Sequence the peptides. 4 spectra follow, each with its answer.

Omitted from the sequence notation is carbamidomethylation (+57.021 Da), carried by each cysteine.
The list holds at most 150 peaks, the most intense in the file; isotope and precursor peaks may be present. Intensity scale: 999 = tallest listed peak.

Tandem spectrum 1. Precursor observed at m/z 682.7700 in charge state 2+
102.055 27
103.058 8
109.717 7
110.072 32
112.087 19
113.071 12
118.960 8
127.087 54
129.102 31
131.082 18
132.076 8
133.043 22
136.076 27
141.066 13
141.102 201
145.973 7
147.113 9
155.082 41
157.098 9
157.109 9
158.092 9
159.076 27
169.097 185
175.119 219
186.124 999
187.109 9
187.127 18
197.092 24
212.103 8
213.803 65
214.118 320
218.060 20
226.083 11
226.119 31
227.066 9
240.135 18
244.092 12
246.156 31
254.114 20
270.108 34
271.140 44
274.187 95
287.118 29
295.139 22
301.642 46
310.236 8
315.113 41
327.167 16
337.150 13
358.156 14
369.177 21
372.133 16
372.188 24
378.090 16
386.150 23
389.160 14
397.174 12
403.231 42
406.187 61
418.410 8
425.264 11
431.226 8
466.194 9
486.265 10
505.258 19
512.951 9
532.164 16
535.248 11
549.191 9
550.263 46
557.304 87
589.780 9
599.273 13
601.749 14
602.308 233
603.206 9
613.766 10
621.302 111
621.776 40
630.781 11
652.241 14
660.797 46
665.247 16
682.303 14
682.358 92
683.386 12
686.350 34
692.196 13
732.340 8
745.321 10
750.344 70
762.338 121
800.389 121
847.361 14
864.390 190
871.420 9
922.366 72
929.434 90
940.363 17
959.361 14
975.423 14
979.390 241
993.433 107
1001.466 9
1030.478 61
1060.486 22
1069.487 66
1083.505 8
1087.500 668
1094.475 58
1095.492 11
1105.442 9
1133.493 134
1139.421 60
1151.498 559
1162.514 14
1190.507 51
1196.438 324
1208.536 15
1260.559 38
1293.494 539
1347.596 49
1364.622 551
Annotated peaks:
| m/z | ion |
|---|---|
| 112.087 | immonium R-NH3 |
| 133.043 | immonium C(cam) |
| 141.102 | a2 |
| 157.109 | y1-H2O |
| 158.092 | y1-NH3 |
| 169.097 | b2 |
| 175.119 | y1 |
| 226.119 | b3 |
| 246.156 | y2 |
| 315.113 | PGC internal |
| 358.156 | a4 |
| 372.133 | PGCG internal |
| 378.090 | CGC internal |
| 386.150 | b4 |
| 389.160 | y3-NH3 |
| 406.187 | y3 |
| 505.258 | y4 |
| 532.164 | PGCGC internal |
| 602.308 | y5 |
| 603.206 | b6 |
| 692.196 | PGCGCC internal |
| 762.338 | y6 |
| 922.366 | y7 |
| 959.361 | b9 |
| 979.390 | y8 |
| 1139.421 | y9 |
| 1196.438 | y10 |
| 1293.494 | y11 |
Sequences that fit:
- APGCGCCPVCAR - confident
Theoretical neutral mass: 1363.5254 Da
Precursor mass error: +0.1 ppm
Bonds covered: 11 of 11
Observed mass: 1363.525 Da

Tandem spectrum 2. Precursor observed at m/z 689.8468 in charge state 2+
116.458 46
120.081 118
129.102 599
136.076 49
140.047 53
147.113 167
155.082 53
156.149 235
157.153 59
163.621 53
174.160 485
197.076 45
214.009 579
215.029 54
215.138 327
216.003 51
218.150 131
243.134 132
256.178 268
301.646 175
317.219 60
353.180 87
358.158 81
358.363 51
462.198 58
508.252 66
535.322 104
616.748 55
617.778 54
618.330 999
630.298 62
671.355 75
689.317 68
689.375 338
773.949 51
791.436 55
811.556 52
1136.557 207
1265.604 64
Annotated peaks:
| m/z | ion |
|---|---|
| 120.081 | immonium F |
| 129.102 | y1-H2O |
| 147.113 | y1 |
| 215.138 | a2 |
| 218.150 | y2 |
| 243.134 | b2 |
| 317.219 | y3 |
| 358.158 | b3 |
| 535.322 | y5 |
| 791.436 | y7 |
| 1136.557 | y10 |
| 1265.604 | y11 |
Sequences that fit:
- LEDTEQQFAVAK - confident
Theoretical neutral mass: 1377.6776 Da
Precursor mass error: +1.0 ppm
Bonds covered: 8 of 11
Observed mass: 1377.679 Da

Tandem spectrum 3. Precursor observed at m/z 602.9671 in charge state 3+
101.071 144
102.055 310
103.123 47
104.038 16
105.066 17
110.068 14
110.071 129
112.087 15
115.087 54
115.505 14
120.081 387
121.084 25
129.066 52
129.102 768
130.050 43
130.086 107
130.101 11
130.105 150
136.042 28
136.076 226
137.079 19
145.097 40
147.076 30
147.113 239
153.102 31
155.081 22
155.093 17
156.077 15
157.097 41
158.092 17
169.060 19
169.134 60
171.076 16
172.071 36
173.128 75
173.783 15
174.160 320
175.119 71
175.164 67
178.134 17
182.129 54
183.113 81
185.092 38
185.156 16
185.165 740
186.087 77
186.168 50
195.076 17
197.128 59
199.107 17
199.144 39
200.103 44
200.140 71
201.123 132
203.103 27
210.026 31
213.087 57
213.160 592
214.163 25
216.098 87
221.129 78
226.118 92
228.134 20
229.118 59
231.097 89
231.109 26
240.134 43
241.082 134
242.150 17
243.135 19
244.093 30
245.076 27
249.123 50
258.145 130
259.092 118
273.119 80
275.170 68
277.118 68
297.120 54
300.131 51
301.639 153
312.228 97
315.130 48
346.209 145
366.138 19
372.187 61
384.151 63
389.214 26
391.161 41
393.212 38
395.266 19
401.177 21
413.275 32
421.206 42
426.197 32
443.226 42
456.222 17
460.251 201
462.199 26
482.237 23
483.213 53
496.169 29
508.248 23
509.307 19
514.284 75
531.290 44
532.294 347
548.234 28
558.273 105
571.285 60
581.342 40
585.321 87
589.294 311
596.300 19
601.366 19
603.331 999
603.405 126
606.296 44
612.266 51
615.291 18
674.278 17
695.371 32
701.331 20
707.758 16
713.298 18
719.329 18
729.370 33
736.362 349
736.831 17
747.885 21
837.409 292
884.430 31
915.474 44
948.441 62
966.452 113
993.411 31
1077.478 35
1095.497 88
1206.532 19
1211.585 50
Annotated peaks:
| m/z | ion |
|---|---|
| 101.071 | immonium Q |
| 102.055 | immonium E |
| 120.081 | immonium F |
| 121.084 | immonium F 13C |
| 129.102 | y1-H2O |
| 130.086 | y1-NH3 |
| 147.113 | y1 |
| 158.092 | GQ-CO internal |
| 172.071 | NG internal |
| 173.128 | VT-CO internal |
| 183.113 | VT-H2O internal |
| 185.165 | a2 |
| 186.087 | GQ internal |
| 186.168 | a2 13C |
| 199.144 | VV internal |
| 200.103 | AQ internal |
| 201.123 | VT internal |
| 203.103 | ET-CO internal |
| 213.087 | ET-H2O internal |
| 213.160 | b2 |
| 214.163 | b2 13C |
| 216.098 | TN internal |
| 221.129 | TF-CO internal |
| 231.097 | ET internal |
| 241.082 | EE-H2O internal |
| 244.093 | EN internal |
| 249.123 | TF internal |
| 258.145 | y2-NH3 |
| 259.092 | EE internal |
| 273.119 | TNG internal |
| 275.170 | y2 |
| 277.118 | FE internal |
| 297.120 | GQE-H2O internal |
| 300.131 | NGQ internal |
| 312.228 | b3 |
| 315.130 | GQE internal |
| 346.209 | y3 |
| 372.187 | VTNG internal |
| 391.161 | FEN internal |
| 395.266 | b4-H2O |
| 401.177 | TNGQ internal |
| 413.275 | b4 |
| 443.226 | y4-NH3 |
| 460.251 | y4 |
| 462.199 | FENA internal |
| 509.307 | b5-H2O |
| 571.285 | y5-H2O |
| 589.294 | y5 |
| 695.371 | b7-NH3 |
| 719.329 | y6-NH3 |
| 736.362 | y6 |
| 837.409 | y7 |
| 948.441 | y8-H2O |
| 966.452 | y8 |
| 1077.478 | y9-H2O |
| 1095.497 | y9 |
| 1206.532 | y10-NH3 |
Sequences that fit:
- IVVTNGQEETFENAQK - confident
Theoretical neutral mass: 1805.8796 Da
Precursor mass error: -0.0 ppm
Bonds covered: 12 of 15
Observed mass: 1805.879 Da

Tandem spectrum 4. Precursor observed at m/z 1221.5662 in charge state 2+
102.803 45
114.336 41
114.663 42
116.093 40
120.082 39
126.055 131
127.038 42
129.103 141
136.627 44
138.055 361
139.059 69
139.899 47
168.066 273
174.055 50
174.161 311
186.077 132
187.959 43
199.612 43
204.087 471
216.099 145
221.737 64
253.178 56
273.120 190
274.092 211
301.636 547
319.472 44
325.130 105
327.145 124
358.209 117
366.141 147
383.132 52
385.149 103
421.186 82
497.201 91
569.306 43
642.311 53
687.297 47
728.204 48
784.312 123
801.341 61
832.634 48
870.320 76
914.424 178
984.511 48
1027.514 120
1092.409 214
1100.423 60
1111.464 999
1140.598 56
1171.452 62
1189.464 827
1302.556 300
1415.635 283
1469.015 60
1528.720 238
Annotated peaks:
| m/z | ion |
|---|---|
| 216.099 | b2 |
| 273.120 | b3 |
| 687.297 | b7 |
| 784.312 | b8-NH3 |
| 801.341 | b8 |
| 914.424 | b9 |
| 1027.514 | b10 |
| 1092.409 | y9 |
| 1140.598 | b11 |
| 1171.452 | y10-H2O |
| 1189.464 | y10 |
| 1302.556 | y11 |
| 1415.635 | y12 |
| 1528.720 | y13 |
Sequences that fit:
- SQGLADDNIIILPHTDQCMTEA - fairly confident
Theoretical neutral mass: 2441.1203 Da
Precursor mass error: -1.0 ppm
Bonds covered: 9 of 21
Observed mass: 2441.118 Da

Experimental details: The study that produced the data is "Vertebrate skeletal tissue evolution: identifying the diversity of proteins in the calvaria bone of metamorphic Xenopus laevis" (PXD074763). The biological source of the sample is Xenopus laevis. Stage NF60 calvaria cleaned with collagenase/trypsin and dried, chondroitinase-treated, then extracted sequentially with 4 M guanidine (E1) and 0.5 M EDTA (E2). SP3 cleanup and trypsin digestion, reversed-phase nanoLC on UltiMate 3000 with Q Exactive HF-X, HCD. Proteolysis was carried out with trypsin. The mass spectrometer was Q Exactive HF-X. The peak lists were processed by MaxQuant, which moves fragments of known charge to their 1+ m/z.